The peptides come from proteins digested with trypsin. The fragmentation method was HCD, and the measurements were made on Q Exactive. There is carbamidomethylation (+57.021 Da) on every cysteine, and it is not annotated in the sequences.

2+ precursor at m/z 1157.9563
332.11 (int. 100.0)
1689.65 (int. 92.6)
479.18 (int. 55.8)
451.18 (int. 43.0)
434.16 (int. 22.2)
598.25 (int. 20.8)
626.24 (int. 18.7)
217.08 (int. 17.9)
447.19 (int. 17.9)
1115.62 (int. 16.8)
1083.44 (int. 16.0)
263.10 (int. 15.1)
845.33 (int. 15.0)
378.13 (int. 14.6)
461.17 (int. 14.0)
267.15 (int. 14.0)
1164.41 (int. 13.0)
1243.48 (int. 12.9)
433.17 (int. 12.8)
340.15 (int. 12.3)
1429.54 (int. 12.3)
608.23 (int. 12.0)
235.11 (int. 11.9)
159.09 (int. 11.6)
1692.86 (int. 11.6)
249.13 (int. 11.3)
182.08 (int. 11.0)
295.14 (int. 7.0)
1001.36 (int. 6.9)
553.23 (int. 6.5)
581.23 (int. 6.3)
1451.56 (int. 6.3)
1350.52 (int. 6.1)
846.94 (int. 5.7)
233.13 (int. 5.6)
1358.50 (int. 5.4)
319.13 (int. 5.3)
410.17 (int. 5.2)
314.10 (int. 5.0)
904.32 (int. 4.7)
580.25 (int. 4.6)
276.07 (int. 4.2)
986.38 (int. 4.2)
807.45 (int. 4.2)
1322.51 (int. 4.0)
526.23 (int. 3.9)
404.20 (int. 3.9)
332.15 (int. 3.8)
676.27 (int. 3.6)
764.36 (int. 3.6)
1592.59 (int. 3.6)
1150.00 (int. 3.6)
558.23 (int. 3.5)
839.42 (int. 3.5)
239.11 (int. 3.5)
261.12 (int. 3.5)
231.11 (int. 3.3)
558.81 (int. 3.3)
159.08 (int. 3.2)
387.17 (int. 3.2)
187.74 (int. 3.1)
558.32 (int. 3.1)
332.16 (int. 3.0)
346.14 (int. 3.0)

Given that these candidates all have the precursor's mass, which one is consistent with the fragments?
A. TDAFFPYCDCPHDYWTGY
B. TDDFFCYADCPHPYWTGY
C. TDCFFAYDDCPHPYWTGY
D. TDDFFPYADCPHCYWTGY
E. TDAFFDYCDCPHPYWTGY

(D)
The matched b and y ions number 5 for A, 10 for B, 5 for C, 16 for D and 5 for E.

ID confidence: very strong, 99%
Marked peaks: b3 at 332.11, y13 at 1689.65, b4 at 479.18, a4 at 451.18, a5 at 598.25, b5 at 626.24, b2 at 217.08, PYAD internal at 447.19, y8 at 1083.44, DF internal at 263.10, y13++ at 845.33, DDF internal at 378.13, b4-H2O at 461.17, FF-CO internal at 267.15, y9 at 1243.48, y3 at 340.15, y11 at 1429.54, b5-H2O at 608.23, YA internal at 235.11, imm W at 159.09, y1 at 182.08, FF internal at 295.14, PY-CO internal at 233.13, y10 at 1358.50, DFF internal at 410.17, b3-H2O at 314.10, DC internal at 276.07, y7 at 986.38, y4 at 526.23, y12 at 1592.59, y2 at 239.11, PY internal at 261.12, TG internal at 159.08, PYA internal at 332.16